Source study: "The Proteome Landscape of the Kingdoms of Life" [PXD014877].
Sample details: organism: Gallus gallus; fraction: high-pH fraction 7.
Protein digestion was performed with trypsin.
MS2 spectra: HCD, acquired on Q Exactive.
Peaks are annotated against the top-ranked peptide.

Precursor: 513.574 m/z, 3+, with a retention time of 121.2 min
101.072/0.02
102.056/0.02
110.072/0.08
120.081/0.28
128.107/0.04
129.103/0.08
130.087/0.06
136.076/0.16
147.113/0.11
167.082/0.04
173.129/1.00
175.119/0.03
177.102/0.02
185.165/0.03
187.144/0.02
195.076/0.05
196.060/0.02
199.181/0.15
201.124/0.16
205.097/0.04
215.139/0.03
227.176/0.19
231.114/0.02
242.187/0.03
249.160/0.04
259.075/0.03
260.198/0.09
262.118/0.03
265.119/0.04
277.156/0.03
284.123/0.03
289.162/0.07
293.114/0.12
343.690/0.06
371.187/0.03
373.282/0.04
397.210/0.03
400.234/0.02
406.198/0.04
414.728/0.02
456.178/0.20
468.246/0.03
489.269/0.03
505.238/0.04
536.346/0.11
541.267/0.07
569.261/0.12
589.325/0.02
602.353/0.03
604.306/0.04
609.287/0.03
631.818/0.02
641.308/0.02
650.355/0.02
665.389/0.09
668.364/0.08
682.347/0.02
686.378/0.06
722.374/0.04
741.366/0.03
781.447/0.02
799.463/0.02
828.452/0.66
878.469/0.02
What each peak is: 175.119 y1 +R, 289.162 y2 +N, 505.238 y4 +TD, 604.306 y5 +V, 741.366 y6 +H, 371.187 y6 2+, 631.818 y10 2+, 259.075 b2-H2O, 102.056 a1, 110.072 imm(H), 120.081 imm(F)
Proposed peptide: EM(+15.99)FNLFHVTDNR (0.90)
Modifications: oxidation on M2
Chemical formula: C67H99N19O21S
Calculated mass: 1537.6984 Da
Intensity explained: 13%
Bonds covered: 6 of 11
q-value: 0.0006
Protein's organism: Gallus gallus
Measured neutral mass: 1537.700 Da